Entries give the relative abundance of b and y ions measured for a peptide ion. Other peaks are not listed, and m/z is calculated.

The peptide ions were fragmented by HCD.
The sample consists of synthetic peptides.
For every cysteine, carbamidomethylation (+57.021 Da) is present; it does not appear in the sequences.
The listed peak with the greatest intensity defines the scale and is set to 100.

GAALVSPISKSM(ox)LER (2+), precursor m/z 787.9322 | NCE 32
129.066;11 <b2>
175.119;18 <y1>
200.103;100 <b3>
304.162;2 <y2>
313.187;70 <b4>
412.255;16 <b5>
417.246;3 <y3>
433.724;3 <y7(2+)>
490.266;2 <y8(2+)>
499.287;9 <b6>
538.792;24 <y9(2+)>
564.281;2 <y4>
582.308;31 <y10(2+)>
596.340;2 <b7>
631.842;7 <y11(2+)>
651.313;10 <y5>
688.384;6 <y12(2+)>
723.903;6 <y13(2+)>
759.421;2 <y14(2+)>
779.408;14 <y6>
866.440;18 <y7>
979.524;6 <y8>
1076.577;64 <y9>
1163.609;68 <y10>
1262.677;26 <y11>
1375.761;2 <y12>

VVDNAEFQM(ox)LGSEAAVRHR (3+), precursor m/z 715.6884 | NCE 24
175.119;2 <y1>
199.144;20 <b2>
314.171;7 <b3>
428.214;3 <b4>
491.762;4 <y9(2+)>
499.251;6 <b5>
548.305;3 <y10(2+)>
621.822;6 <y11(2+)>
628.294;2 <b6>
685.852;14 <y12(2+)>
759.386;30 <y13(2+)>
823.907;39 <y14(2+)>
859.426;19 <y15(2+)>
916.447;19 <y16(2+)>
917.444;4 <b17(2+)>
973.961;100 <y17(2+)>
1023.495;8 <y18(2+)>

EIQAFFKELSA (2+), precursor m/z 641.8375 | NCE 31
177.087;100 <y2>
243.134;38 <b2>
371.193;40 <b3>
421.226;6 <y7(2+)>
442.230;26 <b4>
520.774;5 <y9(2+)>
547.309;53 <y5>
589.298;11 <b5>
694.377;68 <y6>
841.445;51 <y7>
864.461;20 <b7>
912.483;58 <y8>
993.504;33 <b8>
1040.541;22 <y9>
1106.588;12 <b9>

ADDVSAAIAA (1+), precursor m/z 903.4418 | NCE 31
161.092;8 <y2>
274.176;8 <y3>
302.098;71 <b3>
401.167;24 <b4>
488.199;28 <b5>
559.236;89 <b6>
630.273;100 <b7>
743.357;17 <b8>
814.394;6 <b9>

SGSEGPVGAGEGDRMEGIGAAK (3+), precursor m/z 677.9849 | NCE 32
145.061;16 <b2>
147.113;15 <y1>
218.150;13 <y2>
232.093;17 <b3>
289.187;4 <y3>
346.208;13 <y4>
361.135;4 <b4>
418.157;2 <b5>
466.753;2 <y9(2+)>
516.314;5 <y6>
552.777;6 <y11(2+)>
614.278;2 <b7>
617.298;3 <y12(2+)>
645.357;2 <y7>
645.809;21 <y13(2+)>
681.328;13 <y14(2+)>
709.838;100 <y15(2+)>
759.372;18 <y16(2+)>
807.899;67 <y17(2+)>
836.410;89 <y18(2+)>
900.931;14 <y19(2+)>
932.498;5 <y9>
944.447;7 <y20(2+)>
972.958;2 <y21(2+)>
1104.547;3 <y11>
1290.611;4 <y13>
1361.648;2 <y14>
1418.669;6 <y15>

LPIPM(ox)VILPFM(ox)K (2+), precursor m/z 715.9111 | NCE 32
147.113;8 <y1>
211.144;100 <b2>
294.148;18 <y2>
324.228;20 <b3>
421.281;2 <b4>
441.217;5 <y3>
505.774;2 <y8(2+)>
538.269;67 <y4>
554.301;92 <y9(2+)>
568.316;1 <b5>
610.843;3 <y10(2+)>
651.353;16 <y5>
659.369;3 <y11(2+)>
667.385;8 <b6>
764.438;10 <y6>
780.469;11 <b7>
863.506;10 <y7>
893.553;16 <b8>
1010.541;4 <y8>
1107.594;27 <y9>
1137.674;4 <b10>
1220.678;3 <y10>

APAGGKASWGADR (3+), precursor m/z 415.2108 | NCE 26
169.097;16 <b2>
175.119;5 <y1>
240.134;2 <b3>
361.183;2 <y3>
418.204;16 <y4>
445.728;4 <y8(2+)>
474.238;5 <y9(2+)>
502.749;35 <y10(2+)>
538.268;100 <y11(2+)>
586.794;22 <y12(2+)>
604.284;5 <y5>
691.316;9 <y6>
762.353;9 <y7>

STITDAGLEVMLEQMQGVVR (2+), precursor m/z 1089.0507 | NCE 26
175.119;20 <y1>
274.187;27 <y2>
302.171;3 <b3>
373.256;7 <y3>
403.219;7 <b4>
430.277;43 <y4>
518.246;10 <b5>
558.336;23 <y5>
589.283;13 <b6>
646.304;13 <b7>
689.376;27 <y6>
759.388;23 <b8>
817.435;43 <y7>
830.431;7 <y15(2+)>
888.431;30 <b9>
938.469;10 <y17(2+)>
946.477;60 <y8>
987.499;30 <b10>
995.011;3 <y18(2+)>
1059.562;63 <y9>
1118.540;13 <b11>
1190.602;100 <y10>
1231.624;7 <b12>
1289.670;57 <y11>
1360.667;10 <b13>
1418.713;50 <y12>
1531.797;10 <y13>
1588.819;27 <y14>
1659.856;10 <y15>
1774.883;7 <y16>